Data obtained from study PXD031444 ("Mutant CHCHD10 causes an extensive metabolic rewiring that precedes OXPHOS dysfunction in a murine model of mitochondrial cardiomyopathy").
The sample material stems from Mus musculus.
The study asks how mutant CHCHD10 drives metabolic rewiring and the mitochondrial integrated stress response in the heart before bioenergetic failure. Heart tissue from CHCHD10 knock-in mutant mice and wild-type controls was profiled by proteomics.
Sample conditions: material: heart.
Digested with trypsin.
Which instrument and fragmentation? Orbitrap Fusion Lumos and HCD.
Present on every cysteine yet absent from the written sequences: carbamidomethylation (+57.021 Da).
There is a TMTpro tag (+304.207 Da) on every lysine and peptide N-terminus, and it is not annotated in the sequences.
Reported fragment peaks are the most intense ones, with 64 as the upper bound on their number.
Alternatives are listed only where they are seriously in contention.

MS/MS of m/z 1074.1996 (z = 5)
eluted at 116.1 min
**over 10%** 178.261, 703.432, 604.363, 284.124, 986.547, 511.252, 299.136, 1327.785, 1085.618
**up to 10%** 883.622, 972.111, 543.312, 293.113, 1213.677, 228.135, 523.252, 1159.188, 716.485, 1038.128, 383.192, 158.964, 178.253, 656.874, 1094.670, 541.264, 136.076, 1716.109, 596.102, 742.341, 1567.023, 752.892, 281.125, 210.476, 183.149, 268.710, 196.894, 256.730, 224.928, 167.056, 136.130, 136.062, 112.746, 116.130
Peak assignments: {"883.622": "y2+ +KK", "972.111": "y10++", "1327.785": "y16++", "604.363": "b3+ +AID", "703.432": "b4+ +V", "228.135": "GAV internal", "281.125": "PSN-H2O internal", "299.136": "PSN internal", "541.264": "PSNLE internal", "136.076": "imm. Y"}
Putative peptide: AIDVPGQVQVYELQPSNLEAEQPLQEIMGAVVADKDKK (toss-up)
Measured neutral mass: 5365.962 Da